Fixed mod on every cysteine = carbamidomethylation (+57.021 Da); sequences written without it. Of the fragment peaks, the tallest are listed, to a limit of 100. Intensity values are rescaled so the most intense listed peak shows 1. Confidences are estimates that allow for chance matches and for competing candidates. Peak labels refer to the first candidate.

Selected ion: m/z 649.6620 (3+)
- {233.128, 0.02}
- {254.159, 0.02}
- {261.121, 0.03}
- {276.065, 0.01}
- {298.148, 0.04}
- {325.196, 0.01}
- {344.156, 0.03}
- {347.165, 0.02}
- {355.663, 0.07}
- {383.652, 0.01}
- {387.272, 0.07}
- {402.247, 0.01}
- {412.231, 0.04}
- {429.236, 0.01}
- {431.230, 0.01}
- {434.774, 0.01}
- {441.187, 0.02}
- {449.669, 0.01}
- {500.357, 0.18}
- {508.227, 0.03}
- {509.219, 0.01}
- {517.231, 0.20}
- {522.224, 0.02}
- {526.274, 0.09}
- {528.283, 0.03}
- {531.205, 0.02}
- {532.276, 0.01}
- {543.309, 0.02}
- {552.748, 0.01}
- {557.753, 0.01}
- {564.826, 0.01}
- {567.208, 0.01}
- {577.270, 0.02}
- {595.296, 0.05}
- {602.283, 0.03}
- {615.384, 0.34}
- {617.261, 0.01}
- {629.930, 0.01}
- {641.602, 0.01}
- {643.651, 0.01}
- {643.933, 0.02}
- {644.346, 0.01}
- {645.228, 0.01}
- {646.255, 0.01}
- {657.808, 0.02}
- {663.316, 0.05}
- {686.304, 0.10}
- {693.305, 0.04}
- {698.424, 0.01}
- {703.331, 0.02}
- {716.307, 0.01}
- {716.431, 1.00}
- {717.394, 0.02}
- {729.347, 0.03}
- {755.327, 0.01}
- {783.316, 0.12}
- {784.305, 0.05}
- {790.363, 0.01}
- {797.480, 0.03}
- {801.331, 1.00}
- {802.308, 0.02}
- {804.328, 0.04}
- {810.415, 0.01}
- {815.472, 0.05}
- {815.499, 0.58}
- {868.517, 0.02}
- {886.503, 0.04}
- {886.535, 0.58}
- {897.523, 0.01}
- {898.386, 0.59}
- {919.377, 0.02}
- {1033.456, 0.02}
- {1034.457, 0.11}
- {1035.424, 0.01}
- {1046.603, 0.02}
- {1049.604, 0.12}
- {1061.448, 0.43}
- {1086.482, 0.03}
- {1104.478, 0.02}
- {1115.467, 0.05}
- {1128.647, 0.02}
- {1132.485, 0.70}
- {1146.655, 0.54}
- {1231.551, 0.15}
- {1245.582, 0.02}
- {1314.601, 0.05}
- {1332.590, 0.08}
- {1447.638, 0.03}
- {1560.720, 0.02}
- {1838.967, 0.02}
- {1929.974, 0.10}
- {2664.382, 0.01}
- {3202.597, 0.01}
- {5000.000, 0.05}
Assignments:
387.272,y3+
500.357,y4+
615.384,y5+
716.431,y6+
815.499,y7+
886.535,y8+
1049.604,y9+
1146.655,y10+
254.159,b2+
325.196,b3+
412.231,b4+
526.274,b5+
686.304,b6+
801.331,b7+
898.386,b8+
1061.448,b9+
1132.485,b10+
1231.551,b11+
1332.590,b12+
1447.638,b13+
1560.720,b14+
698.424,y6-H2O+
1128.647,y10-H2O+
564.826,y10-H2O++
783.316,b7-H2O+
784.305,b7-NH3+
441.187,b8-NH3++
522.224,b9-H2O++
1115.467,b10-NH3+
1314.601,b12-H2O+
1033.456,a9+
233.128,internal PY-CO
261.121,internal PY
276.065,internal CD
429.236,internal VTDI
431.230,internal PYAV
532.276,internal PYAVT
645.228,internal PASNCD
Proposed peptide: RPASNCDPYAVTDIIVR (prob. 0.99)
Calculated monoisotopic mass: 1945.9680 Da; Precursor error: -2.0 ppm; Share of listed intensity explained: 82%; Bonds covered: 13 of 16

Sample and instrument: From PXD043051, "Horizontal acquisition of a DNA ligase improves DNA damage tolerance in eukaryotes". Source species: Adineta vaga. Cleavage enzyme: trypsin. MS instrument: timsTOF Pro.